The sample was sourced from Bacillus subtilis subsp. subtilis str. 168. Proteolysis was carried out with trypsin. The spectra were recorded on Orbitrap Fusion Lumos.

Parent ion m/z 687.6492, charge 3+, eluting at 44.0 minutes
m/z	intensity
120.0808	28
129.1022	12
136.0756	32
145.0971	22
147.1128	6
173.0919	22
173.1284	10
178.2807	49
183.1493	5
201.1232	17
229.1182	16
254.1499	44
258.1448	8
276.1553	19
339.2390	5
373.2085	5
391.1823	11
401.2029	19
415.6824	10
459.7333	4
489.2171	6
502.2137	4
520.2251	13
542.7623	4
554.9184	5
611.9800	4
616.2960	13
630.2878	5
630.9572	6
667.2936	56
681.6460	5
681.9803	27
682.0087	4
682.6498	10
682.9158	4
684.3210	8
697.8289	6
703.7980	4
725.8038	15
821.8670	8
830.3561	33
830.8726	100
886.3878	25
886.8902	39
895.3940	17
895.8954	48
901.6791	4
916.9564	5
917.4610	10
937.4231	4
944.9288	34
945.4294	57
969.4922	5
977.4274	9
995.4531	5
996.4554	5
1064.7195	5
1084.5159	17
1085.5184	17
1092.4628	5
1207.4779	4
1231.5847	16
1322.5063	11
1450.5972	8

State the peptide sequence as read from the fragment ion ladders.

The uncharged mass of the precursor at m/z 687.6492 (3+) is 2059.926 Da.

Starting from water plus a proton (19.018), the y series reads from the C-terminus:
y1 147.1128: +128.0950 = K
y2 276.1553: +129.0425 = E
y3 391.1823: +115.0270 = D
y4 520.2251: +129.0428 = E
y5 667.2936: +147.0685 = F
y6 830.3561: +163.0625 = Y
y7 977.4274: +147.0713 = F
y9 1207.4779: +230.0505 = maybe D + D
y10 1322.5063: +115.0284 = D
y11 1450.5972: +128.0909 = K
From the last y ion up to MH+: 610.34 = a gap that this step does not resolve

b series | from N-terminus | start H+ (1.007):
b2 173.0919: +172.0846 = perhaps A + T (order unknown)
b4 401.2029: +228.1110 = perhaps D + L/I, or E + V, or M + P (order unknown)
b? 969.4922: +568.2893 = a gap that this step does not resolve
b? 1084.5159: +115.0237 = D
b? 1231.5847: +147.0688 = F

b 401.2029 plus y 1450.5972 differs from the neutral mass plus two protons by 210.14 = perhaps L/I + P (order unknown)
b 969.4922 plus y 1207.4779 differs from the neutral mass plus two protons by 115.03 = D

Reading, N- to C-terminus: <gap 172.0846><gap 228.1110><gap 210.14>KDDDFYFEDEK (unresolved stretches are given as masses).

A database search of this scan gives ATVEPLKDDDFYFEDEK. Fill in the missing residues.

AT accounts for the 172.0846 gap (calc. 172.085).
VE accounts for the 228.1110 gap (calc. 228.111).
PL accounts for the 210.14 gap (calc. 210.137).
The peptide's calculated mass is 2059.926 Da.

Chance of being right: 99%
Labelled peaks: 120.08 Imm-F; 129.10 y1-H2O+; 136.08 Imm-Y; 145.10 a2+; 147.11 y1+; 173.09 b2+; 173.13 internal TV-CO; 201.12 internal TV; 229.12 internal VE; 254.15 b3-H2O+; 258.14 y2-H2O+; 276.16 y2+; 339.24 internal PLK; 373.21 a4+; 391.18 y3+; 401.20 b4+; 415.68 y6++; 489.22 y7++; 502.21 y4-H2O+; 520.23 y4+; 542.76 b10++; 616.30 b11++; 630.29 y15+++; 667.29 y5+; 681.65 precursor-H2O+++; 681.98 precursor-NH3+++; 684.32 internal PLKDDD; 697.83 b12++; 725.80 y11++; 821.87 y13-H2O++; 830.36 y6+; 830.87 y13++; 886.39 y14-H2O++; 886.89 y14-H2O++ isotope; 895.39 y14++; 944.93 y15++; 945.43 y15++ isotope; 969.49 b9+; 977.43 y7+; 995.45 y16++; 1084.52 b10+; 1085.52 b10+ isotope; 1207.48 y9+; 1231.58 b11+; 1322.51 y10+; 1450.60 y11+